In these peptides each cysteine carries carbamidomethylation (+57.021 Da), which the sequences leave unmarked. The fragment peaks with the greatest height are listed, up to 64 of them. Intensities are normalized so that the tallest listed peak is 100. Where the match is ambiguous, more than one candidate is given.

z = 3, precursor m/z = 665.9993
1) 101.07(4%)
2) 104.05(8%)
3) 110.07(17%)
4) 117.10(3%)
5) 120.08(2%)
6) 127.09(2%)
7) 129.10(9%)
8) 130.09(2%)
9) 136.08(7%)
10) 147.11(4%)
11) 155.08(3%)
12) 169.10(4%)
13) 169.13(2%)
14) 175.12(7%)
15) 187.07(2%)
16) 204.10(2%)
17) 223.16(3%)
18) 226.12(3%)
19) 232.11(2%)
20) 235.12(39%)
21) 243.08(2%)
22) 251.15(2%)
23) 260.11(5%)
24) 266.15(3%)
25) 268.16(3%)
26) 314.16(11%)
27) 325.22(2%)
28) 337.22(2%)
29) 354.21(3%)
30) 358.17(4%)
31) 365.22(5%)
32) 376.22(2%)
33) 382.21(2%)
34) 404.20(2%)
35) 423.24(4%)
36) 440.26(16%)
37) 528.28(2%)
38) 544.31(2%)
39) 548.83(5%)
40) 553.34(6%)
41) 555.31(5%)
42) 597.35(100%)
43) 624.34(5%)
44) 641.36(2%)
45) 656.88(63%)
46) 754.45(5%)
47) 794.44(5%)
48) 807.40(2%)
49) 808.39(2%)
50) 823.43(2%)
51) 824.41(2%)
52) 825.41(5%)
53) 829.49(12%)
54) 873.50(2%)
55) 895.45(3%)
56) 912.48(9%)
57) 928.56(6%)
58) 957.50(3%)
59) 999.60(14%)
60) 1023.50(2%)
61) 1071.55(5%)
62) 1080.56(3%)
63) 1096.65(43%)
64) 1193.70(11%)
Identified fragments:
y(2) +NA	204.10
y(4) +PG	358.17
y(9)	912.48
b(2) +GP	155.08
b(3) +A	226.12
b(5) +GV	382.21
b(7) +EL	624.34
b(9) +NS	825.41
y(2)-NH3	187.07
y(9)-NH3	895.45
y(10)-NH3	1023.50
b(9)-H2O	807.40
b(9)-NH3	808.39
a(2)	127.09
a(5)	354.21
Q immonium	101.07
M immonium	104.05
Proposed sequence: GPAGVELNSMQPVKETPGNA
Estimated probability: 0.90
Modified residues: none
Intensity explained: 12%
Backbone bonds with an ion: 8 of 19
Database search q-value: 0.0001
Protein match: Solute carrier family 2, facilitated glucose transporter member 3 (Slc2a3, P32037)
Taxon: Mus musculus
Precursor neutral mass: 1994.976 Da
Residues whose order the peaks leave open: G1-P2, G4-V5, E6-L7, N8-S9, M10-Q11, P12-T16, P17-G18, N19-A20
Probably co-isolated: HPPAVYLLPPAR, charge 2, m/z 665.88; its peaks: y(1) 175.12, b(2) 235.12, y(4) 440.26, y(5) 553.34, y(7) 829.49, y(8) 928.56, y(9) 999.60, y(10) 1096.65, y(11) 1193.70

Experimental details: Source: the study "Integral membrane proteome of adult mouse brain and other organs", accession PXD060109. Taxon: Mus musculus. Membrane preparations extracted with 100 mM Na2CO3 pH 11, pellets solubilized in ComplexioLyte91, short SDS-PAGE, in-gel tryptic digestion; nanoLC C18 reversed-phase, LTQ Orbitrap XL (also Q Exactive HF-X), label-free quantification. Recorded for this sample: genotype: wild type; material: spleen; extract: integral membrane fraction (carbonate-extracted); time: adult. The proteins had been digested by trypsin.